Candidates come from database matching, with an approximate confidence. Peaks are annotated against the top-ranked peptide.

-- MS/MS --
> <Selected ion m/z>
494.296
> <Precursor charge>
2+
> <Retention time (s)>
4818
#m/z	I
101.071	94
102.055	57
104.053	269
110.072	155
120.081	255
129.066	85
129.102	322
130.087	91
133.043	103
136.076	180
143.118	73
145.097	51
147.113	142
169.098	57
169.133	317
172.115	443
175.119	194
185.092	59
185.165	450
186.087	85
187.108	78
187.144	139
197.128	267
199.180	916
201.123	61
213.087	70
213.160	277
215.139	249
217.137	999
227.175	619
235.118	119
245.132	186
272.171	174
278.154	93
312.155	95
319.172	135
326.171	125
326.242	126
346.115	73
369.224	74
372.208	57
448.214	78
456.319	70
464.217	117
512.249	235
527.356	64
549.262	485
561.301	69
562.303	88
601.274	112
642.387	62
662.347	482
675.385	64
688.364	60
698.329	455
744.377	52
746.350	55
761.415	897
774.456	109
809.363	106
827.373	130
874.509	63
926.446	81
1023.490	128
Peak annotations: 175.12 -> y1 +R, 319.17 -> y3 +SG, 448.21 -> y4 +E, 549.26 -> y5 +T, 662.35 -> y6 +L, 761.42 -> y7 +V, 227.18 -> b2 +LI, 326.24 -> b3 +V, 372.21 -> y7-H2O²⁺, 199.18 -> a2, 102.06 -> E immonium
Top hit: LIVLTESGR
P(correct): 99%
PTMs: none | Elemental formula: C43H78N12O14 | Monoisotopic mass: 986.5760 Da | Explained intensity: 32% | Protein match: Isoform M1 of Pyruvate kinase PKM (PKM, P14618-2) | Position in protein: 428-436 | Termini: one end was not made by the enzyme

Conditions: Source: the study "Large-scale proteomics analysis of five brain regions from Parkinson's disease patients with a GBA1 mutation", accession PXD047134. Biological source: Homo sapiens. Conditions of this sample: material: brain tissue; clinical group: idiopathic Parkinson's disease. Peptides were generated by digestion with trypsin. Run on Q Exactive HF, fragmented with HCD.